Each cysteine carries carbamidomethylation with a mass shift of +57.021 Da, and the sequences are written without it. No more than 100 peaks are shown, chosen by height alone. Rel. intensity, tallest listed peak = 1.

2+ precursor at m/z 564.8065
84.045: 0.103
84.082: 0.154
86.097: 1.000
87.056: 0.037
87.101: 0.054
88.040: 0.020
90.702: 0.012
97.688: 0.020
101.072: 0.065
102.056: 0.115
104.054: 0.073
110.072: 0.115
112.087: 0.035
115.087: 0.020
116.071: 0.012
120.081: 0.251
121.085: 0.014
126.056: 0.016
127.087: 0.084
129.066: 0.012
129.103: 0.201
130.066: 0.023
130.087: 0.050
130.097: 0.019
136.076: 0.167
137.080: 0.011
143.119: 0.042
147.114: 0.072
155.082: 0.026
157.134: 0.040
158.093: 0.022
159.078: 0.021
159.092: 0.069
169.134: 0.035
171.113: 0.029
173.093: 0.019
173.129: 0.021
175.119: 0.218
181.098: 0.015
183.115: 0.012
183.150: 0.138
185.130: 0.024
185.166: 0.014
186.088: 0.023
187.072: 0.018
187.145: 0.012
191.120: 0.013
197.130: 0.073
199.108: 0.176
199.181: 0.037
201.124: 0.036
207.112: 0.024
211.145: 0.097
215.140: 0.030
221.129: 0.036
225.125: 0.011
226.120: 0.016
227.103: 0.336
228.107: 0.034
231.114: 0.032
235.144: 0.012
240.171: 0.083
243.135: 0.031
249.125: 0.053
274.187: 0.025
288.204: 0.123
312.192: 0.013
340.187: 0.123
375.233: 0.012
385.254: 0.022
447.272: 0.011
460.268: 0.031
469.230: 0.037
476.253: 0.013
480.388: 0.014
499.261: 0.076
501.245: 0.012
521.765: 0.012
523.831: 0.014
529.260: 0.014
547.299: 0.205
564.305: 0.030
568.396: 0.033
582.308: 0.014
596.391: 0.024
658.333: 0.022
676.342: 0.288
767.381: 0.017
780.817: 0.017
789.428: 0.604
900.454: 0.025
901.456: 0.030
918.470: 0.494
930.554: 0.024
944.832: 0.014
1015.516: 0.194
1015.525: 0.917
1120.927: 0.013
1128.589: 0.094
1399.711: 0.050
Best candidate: LPELESWVR
Est. probability: 0.99
Precursor error: +0.8 ppm
Intensity explained: 55%
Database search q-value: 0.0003
Ion assignments: 84.045: imm E-H2O, 86.097: imm L/I, 87.101: imm L/I M+1, 102.056: imm E, 112.087: imm R-NH3, 158.093: y_1-NH3, 159.092: imm W, 175.119: y_1, 183.150: a_2, 199.108: internal PE-CO, 211.145: b_2, 215.140: internal EL-CO, 225.125: internal EL-H2O, 227.103: internal PE, 228.107: internal PE M+1, 243.135: internal EL, 274.187: y_2, 312.192: a_3, 340.187: b_3, 460.268: y_3, 469.230: internal PELE, 499.261: y_8-H2O 2+, 547.299: y_4, 658.333: y_5-H2O, 676.342: y_5, 789.428: y_6, 900.454: y_7-H2O, 918.470: y_7, 1015.516: y_8

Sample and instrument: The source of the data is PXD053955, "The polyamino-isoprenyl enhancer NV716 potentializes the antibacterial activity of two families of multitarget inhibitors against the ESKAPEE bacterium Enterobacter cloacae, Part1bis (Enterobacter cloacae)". The sample comes from Enterobacter cloacae. Experimental condition: strain: ATCC 23355; material: cell lysate; extract: streptavidin enrichment of click-labelled proteins. Proteins were cut into peptides with trypsin. Note that the instrument was Q Exactive Plus. Charge deconvolution was applied to those fragments whose charge was readable.